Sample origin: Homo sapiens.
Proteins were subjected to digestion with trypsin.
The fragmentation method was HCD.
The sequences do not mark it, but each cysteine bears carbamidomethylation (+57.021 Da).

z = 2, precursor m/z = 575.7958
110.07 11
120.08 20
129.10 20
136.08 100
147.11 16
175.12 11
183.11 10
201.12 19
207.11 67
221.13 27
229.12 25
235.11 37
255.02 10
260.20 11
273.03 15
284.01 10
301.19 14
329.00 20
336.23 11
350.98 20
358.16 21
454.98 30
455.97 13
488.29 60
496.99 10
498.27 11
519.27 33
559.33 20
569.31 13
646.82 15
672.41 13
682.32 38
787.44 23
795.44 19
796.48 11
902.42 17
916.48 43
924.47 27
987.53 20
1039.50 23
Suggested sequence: YAEDLAPMLK
Estimated confidence: 99%
Modifications: none | Molecular formula: C52H83N11O16S | Monoisotopic mass: 1149.5740 Da | Share of listed intensity explained: 53% | Taxon: Homo sapiens | Observed mass: 1149.577 Da
Fragment ions:
y1-H2O 129.10
imm Y 136.08
y1 147.11
internal-DL-CO 201.12
a2 207.11
internal-DL 229.12
b2 235.11
y2 260.20
internal-EDL 358.16
y4 488.29
y5 559.33
y6 672.41
y7 787.44
y8 916.48
y9 987.53